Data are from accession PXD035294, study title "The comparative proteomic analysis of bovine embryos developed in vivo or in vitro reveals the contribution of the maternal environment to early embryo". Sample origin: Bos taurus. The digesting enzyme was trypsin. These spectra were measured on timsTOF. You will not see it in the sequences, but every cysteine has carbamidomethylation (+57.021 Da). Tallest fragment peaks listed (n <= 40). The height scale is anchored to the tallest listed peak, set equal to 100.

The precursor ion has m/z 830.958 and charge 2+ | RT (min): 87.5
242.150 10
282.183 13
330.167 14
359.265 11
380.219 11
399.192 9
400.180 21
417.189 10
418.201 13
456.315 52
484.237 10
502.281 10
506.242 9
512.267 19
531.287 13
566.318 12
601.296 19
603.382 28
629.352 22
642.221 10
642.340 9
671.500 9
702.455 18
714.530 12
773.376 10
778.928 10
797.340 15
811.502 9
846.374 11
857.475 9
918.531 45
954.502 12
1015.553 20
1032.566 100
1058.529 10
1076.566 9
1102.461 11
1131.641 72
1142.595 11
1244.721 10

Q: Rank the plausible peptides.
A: SLESIVNSEVFPVLK - 99%

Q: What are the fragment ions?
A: 330.167 -> b3 | 359.265 -> y3 | 399.192 -> b4-H2O | 456.315 -> y4 | 512.267 -> b5-H2O | 566.318 -> y10++ | 603.382 -> y5 | 629.352 -> b6 | 702.455 -> y6 | 778.928 -> y14-NH3++ | 918.531 -> y8 | 1015.553 -> y9-NH3 | 1032.566 -> y9 | 1058.529 -> b10 | 1131.641 -> y10 | 1244.721 -> y11

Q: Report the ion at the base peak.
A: The ion y9 accounts for m/z 1032.566: the last 9 residues (NSEVFPVLK), charge 1+.